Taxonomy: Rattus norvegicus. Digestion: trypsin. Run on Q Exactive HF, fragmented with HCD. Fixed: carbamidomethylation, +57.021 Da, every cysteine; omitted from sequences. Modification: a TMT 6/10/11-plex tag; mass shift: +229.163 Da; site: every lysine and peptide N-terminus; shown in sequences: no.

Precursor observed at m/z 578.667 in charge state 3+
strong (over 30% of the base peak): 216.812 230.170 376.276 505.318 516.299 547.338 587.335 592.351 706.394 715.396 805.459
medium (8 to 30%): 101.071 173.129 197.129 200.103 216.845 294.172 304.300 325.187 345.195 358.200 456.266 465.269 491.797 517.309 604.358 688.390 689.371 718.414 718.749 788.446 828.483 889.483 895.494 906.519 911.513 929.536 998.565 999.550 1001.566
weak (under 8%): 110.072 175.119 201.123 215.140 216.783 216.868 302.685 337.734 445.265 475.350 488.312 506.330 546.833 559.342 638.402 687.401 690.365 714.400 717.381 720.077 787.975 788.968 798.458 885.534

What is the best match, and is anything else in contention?
GTGAAQLTVNSEK
Certainty: 99%

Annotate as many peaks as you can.
376.276: y1 | 505.318: y2 | 592.351: y3 | 706.394: y4 | 805.459: y5 | 906.519: y6 | 445.265: b3 | 516.299: b4 | 587.335: b5 | 715.396: b6 | 828.483: b7 | 688.390: y4-H2O | 689.371: y4-NH3 | 889.483: y6-NH3 | 911.513: b8-H2O | 559.342: a5 | 687.401: a6 | 173.129: int. TV-CO | 197.129: int. LT-H2O | 200.103: int. AQ | 201.123: int. TV | 215.140: int. LT | 101.071: imm Q | 230.170: whole tag